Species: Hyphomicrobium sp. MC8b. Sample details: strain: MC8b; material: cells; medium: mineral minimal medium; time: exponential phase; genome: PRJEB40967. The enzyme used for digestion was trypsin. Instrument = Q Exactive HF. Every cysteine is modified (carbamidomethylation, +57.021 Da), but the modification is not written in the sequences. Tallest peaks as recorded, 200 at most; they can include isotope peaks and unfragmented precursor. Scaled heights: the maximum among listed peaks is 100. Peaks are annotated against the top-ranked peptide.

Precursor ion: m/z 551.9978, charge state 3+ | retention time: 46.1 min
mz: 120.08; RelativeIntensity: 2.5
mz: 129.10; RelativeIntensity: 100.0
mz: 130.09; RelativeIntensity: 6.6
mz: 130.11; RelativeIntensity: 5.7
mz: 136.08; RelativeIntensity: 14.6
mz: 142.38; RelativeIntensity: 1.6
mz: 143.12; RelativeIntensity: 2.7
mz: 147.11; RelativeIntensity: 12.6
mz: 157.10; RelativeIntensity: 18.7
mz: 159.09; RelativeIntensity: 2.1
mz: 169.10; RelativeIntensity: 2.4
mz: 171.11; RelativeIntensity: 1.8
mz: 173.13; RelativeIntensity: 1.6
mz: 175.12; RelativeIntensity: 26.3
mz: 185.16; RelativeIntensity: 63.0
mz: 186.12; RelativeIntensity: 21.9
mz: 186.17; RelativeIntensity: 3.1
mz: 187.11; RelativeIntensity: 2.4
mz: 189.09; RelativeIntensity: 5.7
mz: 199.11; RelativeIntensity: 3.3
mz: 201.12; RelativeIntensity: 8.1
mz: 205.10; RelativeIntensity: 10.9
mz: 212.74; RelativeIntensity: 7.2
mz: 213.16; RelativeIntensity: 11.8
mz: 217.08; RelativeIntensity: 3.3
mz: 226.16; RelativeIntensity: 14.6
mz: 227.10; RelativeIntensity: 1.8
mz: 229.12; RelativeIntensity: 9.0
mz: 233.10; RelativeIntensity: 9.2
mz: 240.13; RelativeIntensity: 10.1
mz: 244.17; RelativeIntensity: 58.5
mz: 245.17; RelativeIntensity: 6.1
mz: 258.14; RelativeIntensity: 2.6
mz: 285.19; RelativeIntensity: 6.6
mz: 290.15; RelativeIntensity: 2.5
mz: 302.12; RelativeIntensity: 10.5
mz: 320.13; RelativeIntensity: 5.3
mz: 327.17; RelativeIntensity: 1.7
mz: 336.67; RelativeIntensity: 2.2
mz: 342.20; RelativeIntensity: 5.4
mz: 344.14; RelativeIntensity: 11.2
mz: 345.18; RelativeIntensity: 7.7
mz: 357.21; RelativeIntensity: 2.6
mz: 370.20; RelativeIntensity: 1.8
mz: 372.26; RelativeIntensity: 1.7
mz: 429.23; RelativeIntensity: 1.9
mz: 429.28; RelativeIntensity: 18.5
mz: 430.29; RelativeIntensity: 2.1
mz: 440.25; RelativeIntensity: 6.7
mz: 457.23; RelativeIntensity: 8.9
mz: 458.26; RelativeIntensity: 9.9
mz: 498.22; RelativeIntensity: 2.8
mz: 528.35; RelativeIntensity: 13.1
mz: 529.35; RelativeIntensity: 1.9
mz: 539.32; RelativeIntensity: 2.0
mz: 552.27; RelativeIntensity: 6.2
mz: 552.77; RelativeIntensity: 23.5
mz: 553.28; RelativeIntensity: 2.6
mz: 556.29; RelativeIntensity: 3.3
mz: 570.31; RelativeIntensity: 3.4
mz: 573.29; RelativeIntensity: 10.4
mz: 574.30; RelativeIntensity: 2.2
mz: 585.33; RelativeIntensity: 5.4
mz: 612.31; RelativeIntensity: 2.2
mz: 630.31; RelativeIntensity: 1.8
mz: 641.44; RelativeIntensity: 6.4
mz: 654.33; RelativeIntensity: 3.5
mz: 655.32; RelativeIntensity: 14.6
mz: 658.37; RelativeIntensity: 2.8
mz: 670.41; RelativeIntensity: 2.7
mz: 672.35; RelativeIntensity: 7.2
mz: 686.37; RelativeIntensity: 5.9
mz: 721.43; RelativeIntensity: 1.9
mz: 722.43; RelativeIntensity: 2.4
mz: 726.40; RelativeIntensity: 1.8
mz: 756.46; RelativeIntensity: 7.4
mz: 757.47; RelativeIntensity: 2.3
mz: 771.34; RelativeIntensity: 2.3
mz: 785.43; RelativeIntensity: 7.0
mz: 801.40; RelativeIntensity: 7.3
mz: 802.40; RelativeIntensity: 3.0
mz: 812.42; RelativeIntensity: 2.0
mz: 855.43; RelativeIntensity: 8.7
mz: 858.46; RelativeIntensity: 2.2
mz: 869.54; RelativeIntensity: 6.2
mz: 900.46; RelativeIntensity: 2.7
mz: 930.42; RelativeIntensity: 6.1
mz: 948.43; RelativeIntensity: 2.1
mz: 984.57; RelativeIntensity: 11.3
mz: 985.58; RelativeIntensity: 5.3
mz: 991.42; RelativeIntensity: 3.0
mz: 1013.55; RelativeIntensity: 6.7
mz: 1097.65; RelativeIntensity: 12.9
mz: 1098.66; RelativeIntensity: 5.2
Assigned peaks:
147.11: y1
244.17: y2
372.26: y3
429.28: y4
528.35: y5
641.44: y6
756.46: y7
869.54: y8
984.57: y9
1097.65: y10
721.43: y13^2
213.16: b2
670.41: b6
785.43: b7
1013.55: b9
129.10: y1-18
130.09: y1-17
226.16: y2-18
539.32: b5-18
185.16: a2
285.19: internal VGK
327.17: internal SEK-18
342.20: internal LDI
344.14: internal DID
345.18: internal SEK
357.21: internal KLD
457.23: internal LDID
458.26: internal SEKL
130.11: y1-18 iso1
186.17: a2 iso1
245.17: y2 iso1
430.29: y4 iso1
529.35: y5 iso1
985.58: y9 iso1
First choice: IVSEKLDIDLVGKPK 99%
Chemical formula: C75H132N18O23; Cleavages seen: 11 of 14; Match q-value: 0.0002; Residues whose order the peaks leave open: I1-V2, S3-K5